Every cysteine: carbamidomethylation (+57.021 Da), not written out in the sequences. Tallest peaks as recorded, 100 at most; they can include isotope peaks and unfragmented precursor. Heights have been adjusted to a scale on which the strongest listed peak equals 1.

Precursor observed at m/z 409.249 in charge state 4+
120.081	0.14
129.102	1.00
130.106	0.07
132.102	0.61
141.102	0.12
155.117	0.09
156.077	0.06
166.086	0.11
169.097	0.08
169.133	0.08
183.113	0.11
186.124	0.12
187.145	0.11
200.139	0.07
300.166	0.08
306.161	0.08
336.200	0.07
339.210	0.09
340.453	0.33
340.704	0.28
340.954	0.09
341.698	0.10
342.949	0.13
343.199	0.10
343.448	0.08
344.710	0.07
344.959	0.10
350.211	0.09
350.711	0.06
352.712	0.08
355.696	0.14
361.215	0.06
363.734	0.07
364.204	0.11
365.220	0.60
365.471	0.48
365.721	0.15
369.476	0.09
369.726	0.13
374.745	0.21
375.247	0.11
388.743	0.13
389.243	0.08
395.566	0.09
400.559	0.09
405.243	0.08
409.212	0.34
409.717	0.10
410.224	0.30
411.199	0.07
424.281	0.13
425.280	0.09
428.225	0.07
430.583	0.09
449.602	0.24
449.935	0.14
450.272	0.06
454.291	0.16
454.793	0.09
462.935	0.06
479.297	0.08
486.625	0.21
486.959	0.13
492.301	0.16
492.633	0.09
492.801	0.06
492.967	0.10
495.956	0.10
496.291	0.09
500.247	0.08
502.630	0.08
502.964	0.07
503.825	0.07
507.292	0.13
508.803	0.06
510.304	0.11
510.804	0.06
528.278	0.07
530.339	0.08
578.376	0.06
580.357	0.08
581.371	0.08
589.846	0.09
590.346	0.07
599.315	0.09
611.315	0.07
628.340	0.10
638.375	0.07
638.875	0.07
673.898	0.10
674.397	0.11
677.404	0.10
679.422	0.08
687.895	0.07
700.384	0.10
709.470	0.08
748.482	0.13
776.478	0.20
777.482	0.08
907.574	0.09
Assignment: KAAGKGDVPTKRPPVL (0.99)
PTMs: none | Chemical formula: C73H128N22O20 | Monoisotopic mass: 1632.9675 Da | Share of listed intensity explained: 18% | Bond coverage: 8 of 15 | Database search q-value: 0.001 | Source protein: Large ribosomal subunit protein eL8 (RPL7A, P62424) | Peptide ends: one end was not made by the enzyme | Residues whose order the peaks leave open: A3-K5, G6-D7, P9-T10, R12-V15
Fragment matches: y1 (132.10) | b2-NH3 (183.11) | b2 (200.14) | b7-NH3^2 (306.16) | b8-NH3^2 (355.70) | b8^2 (364.20) | y8^2 (454.29) | y8^2 13C (454.79) | y15^3 (502.63) | y15^3 13C (502.96) | y9^2 (503.83) | y5 (581.37) | y11^2 (589.85) | y11^2 13C (590.35) | b7-NH3 (611.32) | b7 (628.34) | y13-NH3^2 (673.90) | y13-NH3^2 13C (674.40) | y6 (709.47) | y8 (907.57)

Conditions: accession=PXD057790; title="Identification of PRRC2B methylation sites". Source organism: Homo sapiens. The study asks whether arginines in the RG-rich regions of the human RNA-binding protein PRRC2B are methylated. HA-tagged PRRC2B was immunoprecipitated from transfected HEK 293T cells, digested with chymotrypsin and analysed by LC-MS/MS to map methylated arginines. Sample details: strain: HEK 293T; extract: chymotrypsin digest. Proteins were subjected to digestion with chymotrypsin. MS instrument: Q Exactive | fragmentation: HCD.